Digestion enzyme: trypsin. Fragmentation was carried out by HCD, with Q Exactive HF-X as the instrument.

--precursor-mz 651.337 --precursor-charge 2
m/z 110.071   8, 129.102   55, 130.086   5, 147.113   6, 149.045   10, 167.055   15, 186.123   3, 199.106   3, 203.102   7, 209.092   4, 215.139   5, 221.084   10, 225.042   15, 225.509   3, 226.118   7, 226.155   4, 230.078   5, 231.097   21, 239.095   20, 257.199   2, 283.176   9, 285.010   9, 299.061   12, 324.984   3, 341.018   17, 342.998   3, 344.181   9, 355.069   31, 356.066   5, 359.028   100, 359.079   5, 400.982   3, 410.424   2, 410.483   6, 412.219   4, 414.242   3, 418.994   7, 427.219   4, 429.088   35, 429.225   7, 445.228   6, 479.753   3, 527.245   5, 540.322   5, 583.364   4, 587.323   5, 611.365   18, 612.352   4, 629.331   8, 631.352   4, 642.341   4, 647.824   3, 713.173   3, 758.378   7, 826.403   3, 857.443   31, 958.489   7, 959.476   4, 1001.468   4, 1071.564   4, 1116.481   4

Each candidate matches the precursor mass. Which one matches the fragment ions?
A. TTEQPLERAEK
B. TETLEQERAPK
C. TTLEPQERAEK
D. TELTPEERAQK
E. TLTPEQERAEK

D

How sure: 0.99
Interpreted peaks:
y1-18: 129.102
y1-17: 130.086
y1: 147.113
a2: 203.102
b2: 231.097
b3: 344.181
b4-18: 427.219
y7^2: 429.225
b4: 445.228
y8^2: 479.753
y5: 631.352
y7: 857.443
y8: 958.489
y9: 1071.564